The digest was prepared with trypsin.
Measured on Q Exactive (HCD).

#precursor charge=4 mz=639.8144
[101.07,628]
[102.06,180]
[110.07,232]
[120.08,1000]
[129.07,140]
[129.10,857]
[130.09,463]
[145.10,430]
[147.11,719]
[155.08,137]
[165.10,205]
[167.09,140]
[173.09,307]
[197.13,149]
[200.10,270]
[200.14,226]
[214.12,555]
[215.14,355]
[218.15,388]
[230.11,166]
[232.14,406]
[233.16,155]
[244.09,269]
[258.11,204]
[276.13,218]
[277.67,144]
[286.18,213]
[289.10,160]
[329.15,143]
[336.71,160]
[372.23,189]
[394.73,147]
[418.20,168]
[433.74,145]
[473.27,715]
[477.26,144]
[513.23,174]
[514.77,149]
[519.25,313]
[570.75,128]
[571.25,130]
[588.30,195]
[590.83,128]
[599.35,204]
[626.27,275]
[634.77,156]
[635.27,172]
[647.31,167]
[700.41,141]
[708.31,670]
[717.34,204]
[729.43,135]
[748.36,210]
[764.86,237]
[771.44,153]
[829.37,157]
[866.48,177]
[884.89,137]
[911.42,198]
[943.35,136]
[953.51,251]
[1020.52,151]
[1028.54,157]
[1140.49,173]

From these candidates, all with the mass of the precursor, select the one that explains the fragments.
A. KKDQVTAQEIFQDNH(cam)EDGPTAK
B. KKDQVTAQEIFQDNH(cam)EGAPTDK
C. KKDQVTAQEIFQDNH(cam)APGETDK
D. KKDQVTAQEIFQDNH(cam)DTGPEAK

Best fit: A

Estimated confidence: 85%
Labelled peaks:
imm. Q	101.07
imm. E	102.06
imm. H	110.07
imm. F	120.08
b2++	129.10
y1-NH3	130.09
int. TA-CO	145.10
y1	147.11
int. GP	155.08
int. TA	173.09
int. AQ	200.10
y2-H2O	200.14
y2	218.15
int. QE-CO	230.11
int. DQ	244.09
int. QE	258.11
int. FQ	276.13
int. AQE	329.15
b3	372.23
y5	473.27
y9++	513.23
b9++	514.77
y10++	570.75
y10++ iso1	571.25
y6	588.30
b5	599.35
y11-NH3++	626.27
y11++	634.77
y11++ iso1	635.27
b6	700.41
y12++	708.31
y7	717.34
y13++	764.86
b7	771.44
y14++	829.37
y15-NH3++	884.89
y8	911.42
b9	1028.54
y10	1140.49